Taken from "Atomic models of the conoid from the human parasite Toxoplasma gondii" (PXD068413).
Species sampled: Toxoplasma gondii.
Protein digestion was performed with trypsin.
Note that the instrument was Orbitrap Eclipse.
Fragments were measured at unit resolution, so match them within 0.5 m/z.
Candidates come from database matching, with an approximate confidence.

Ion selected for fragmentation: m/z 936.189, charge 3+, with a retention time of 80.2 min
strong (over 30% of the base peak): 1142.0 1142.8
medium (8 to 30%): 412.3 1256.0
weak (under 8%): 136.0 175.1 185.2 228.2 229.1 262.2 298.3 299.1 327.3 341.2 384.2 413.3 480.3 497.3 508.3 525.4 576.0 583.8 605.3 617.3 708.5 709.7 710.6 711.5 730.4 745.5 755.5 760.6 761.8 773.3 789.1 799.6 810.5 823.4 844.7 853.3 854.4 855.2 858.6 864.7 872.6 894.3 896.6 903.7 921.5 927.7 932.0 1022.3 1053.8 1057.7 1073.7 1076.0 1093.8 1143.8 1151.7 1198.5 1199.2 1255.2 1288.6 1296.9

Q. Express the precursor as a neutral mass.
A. A neutral mass of 2805.545 Da follows from (m/z − 1.00728) × 3.

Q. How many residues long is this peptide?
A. It has 29 residues.

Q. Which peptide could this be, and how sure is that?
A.
  LAINIPAAQQVIGVRPASLAASGTSASSR | 99%

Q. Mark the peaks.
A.
ion	m/z
y24²⁺	1142.0
b4	412.3
b5	525.4
b2	185.2
b4 M+1	413.3
y22²⁺	1057.7
b5-NH3	508.3
y26²⁺	1255.2
y18²⁺	844.7
y2	262.2
y21²⁺	1022.3
b3	298.3
y9	823.4

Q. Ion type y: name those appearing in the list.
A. y2, y9, y18, y21, y22, y24 and y26.

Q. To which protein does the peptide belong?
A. WD domain, G-beta repeat-containing protein (TGME49_254500, S8GIK8), residues 237 to 265.

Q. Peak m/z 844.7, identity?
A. The peak at m/z 844.7 is y18²⁺: the last 18 residues (IGVRPASLAASGTSASSR), charge 2+.

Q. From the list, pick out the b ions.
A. b2, b3, b4 and b5.